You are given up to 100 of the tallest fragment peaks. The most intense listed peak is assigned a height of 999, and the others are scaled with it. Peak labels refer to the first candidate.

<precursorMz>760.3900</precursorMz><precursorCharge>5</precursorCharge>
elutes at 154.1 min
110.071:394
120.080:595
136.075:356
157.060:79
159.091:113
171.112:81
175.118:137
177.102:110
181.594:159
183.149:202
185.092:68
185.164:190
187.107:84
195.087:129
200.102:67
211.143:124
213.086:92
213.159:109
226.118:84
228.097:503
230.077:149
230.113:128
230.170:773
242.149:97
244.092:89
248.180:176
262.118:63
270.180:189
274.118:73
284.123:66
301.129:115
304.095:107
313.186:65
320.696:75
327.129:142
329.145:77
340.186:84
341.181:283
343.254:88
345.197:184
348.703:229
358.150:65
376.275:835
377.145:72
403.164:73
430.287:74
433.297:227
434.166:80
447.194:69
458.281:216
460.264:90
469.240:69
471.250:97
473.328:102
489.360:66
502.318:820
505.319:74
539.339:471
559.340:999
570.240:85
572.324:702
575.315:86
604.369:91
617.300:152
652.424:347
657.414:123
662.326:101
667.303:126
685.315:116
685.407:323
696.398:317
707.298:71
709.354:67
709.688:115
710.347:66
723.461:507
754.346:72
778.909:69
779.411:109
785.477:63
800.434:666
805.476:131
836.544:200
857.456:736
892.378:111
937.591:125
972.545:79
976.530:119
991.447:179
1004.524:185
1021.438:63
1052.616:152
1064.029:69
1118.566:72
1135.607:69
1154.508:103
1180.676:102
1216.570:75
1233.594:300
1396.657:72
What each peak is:
mz,ion
110.071,immonium H
120.080,immonium F
136.075,immonium Y
171.112,internal IG
183.149,internal PL-CO
185.164,internal VI-CO
195.087,internal HG
211.143,internal PL
213.159,internal VI
226.118,internal GAP
230.077,internal ND
230.170,intact tag
242.149,internal IGA
262.118,internal FN
270.180,internal VIG
301.129,internal YH
329.145,internal NDV
340.186,y5-NH3²⁺
345.197,b1
348.703,y5²⁺
358.150,internal YHG
376.275,y1
377.145,internal FND
430.287,a2
433.297,y2
434.166,internal DGFN
458.281,b2
502.318,y3
559.340,y4
570.240,internal PLEDD
572.324,b3
657.414,a4
685.407,b4
696.398,y5
707.298,internal PLEDDH
709.354,y18³⁺
709.688,y18³⁺ M+1
778.909,y13²⁺
779.411,y13²⁺ M+1
800.434,b5
857.456,b6
972.545,y7
976.530,a7
1004.524,b7
1118.566,b8
1135.607,y8
1216.570,b9-NH3
1233.594,b9
Putative IDs:
  (tmt)-DLNLDGFNDVVIGAPLEDDHGGAVYIYHGS(-h2o)GK(tmt) 90%
Elemental formula: C165[13C]8H259N41[15N]2O53 | Calculated mass: 3796.9102 Da | Error: +0.9 ppm | Bonds covered: 18 of 31 | Residues the ladder does not order: V10-A14, P15-D19, H20-V24, I26-Y27

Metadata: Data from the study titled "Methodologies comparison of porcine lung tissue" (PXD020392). Organism: Sus scrofa domesticus. enzyme=trypsin. Precursors were fragmented using HCD; instrument: Orbitrap Fusion Lumos.